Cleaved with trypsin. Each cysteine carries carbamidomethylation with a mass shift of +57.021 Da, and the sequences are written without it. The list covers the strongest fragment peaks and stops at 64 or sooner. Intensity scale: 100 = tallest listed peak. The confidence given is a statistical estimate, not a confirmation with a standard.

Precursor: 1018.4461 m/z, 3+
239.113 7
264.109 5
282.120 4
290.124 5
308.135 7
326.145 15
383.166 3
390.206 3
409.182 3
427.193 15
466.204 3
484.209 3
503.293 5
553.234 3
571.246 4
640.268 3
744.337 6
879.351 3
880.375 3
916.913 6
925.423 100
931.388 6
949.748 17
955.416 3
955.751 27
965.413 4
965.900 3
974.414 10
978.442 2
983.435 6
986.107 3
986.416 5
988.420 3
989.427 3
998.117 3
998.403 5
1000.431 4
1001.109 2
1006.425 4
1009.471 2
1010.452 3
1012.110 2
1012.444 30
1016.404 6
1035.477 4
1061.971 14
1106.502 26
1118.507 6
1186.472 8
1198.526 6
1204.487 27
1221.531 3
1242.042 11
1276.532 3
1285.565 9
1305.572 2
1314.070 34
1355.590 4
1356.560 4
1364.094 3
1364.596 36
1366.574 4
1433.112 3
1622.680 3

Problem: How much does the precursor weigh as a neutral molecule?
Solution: 3052.316 Da [(m/z − 1.00728) × 3].

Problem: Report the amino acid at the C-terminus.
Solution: Arginine, symbol R.

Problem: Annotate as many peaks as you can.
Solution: 390.206 y4 | 503.293 y5 +I | 978.442 y8 +WCE | 1106.502 y10 +AG | 1221.531 y11 +D | 925.423 y16^2 | 1061.971 y19^2 +GTD | 1118.507 y20^2 +I | 1198.526 y21^2 +C | 1242.042 y22^2 +S | 1285.565 y23^2 +S | 1314.070 y24^2 +G | 1364.596 y25^2 +T | 1433.112 y26^2 +H | 955.751 y26^3 | 989.427 y27^3 +T | 326.145 b3 +STH | 427.193 b4 +T | 484.209 b5 +G | 571.246 b6 +S | 931.388 b9 +SCI | 466.204 b9^2 | 988.420 b10 +G | 1204.487 b12 +TD | 974.414 b18^2 | 1355.590 y25-H2O^2 | 308.135 b3-H2O | 409.182 b4-H2O | 553.234 b6-H2O | 640.268 b7-H2O | 1186.472 b12-H2O | 965.413 b18-H2O^2 | 965.900 b18-NH3^2 | 1012.444 precursor-H2O^3 | 239.113 internal TH | 383.166 internal HTGS | 744.337 internal PNRNFD

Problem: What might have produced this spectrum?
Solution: STHTGSSCIGTDPNRNFDAGWCEIGASR, probability 99%